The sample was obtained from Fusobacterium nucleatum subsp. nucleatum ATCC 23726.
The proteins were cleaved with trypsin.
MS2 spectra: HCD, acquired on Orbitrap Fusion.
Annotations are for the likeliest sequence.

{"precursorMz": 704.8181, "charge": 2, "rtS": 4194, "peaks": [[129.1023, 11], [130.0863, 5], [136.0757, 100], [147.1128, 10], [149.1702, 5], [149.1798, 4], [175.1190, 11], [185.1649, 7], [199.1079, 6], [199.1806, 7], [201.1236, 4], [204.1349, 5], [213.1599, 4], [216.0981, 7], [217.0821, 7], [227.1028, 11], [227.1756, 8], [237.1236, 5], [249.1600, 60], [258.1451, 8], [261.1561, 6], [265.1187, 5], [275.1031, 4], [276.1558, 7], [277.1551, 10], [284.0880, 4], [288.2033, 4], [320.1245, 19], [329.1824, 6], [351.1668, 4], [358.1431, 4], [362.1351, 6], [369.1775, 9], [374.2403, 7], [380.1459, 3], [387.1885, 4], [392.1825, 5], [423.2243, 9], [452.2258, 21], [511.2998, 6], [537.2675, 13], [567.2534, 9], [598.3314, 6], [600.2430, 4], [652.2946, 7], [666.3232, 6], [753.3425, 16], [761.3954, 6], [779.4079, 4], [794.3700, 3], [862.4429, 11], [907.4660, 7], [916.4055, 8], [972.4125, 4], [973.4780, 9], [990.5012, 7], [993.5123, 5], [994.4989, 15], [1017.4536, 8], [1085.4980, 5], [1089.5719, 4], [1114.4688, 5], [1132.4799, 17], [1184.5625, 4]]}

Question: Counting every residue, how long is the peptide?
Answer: Its length is 11 residues.

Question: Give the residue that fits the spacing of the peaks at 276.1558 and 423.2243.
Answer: Spacing 147.0685 -> phenylalanine (F), residue mass 147.0684.

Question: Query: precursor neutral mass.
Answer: The value is 1407.622 Da, the product of (m/z − 1.00728) and 2.

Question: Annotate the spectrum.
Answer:
147.11  y1+
276.16  y2+
423.22  y3+
537.27  y4+
652.29  y5+
753.34  y6+
916.41  y7+
1017.45  y8+
1132.48  y9+
277.16  b2+
392.18  b3+
129.10  y1-H2O+
130.09  y1-NH3+
258.15  y2-H2O+
1114.47  y9-H2O+
249.16  a2+
217.08  internal DT
237.12  internal TY-CO
265.12  internal TY
362.14  internal DTY-H2O
380.15  internal DTY
136.08  immonium Y

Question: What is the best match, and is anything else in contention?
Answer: YLDTYTDNFEK
Confidence in the match: firm, 99%
Likely interfering peptide: DGFVQTYSHLGGK, charge 2, m/z 704.85; its peaks: y2+ 204.13, y3+ 261.16, b3+ 320.12, y4+ 374.24, y5+ 511.30, y6+ 598.33, y7+ 761.40, y8+ 862.44, y9+ 990.50, y10+ 1089.57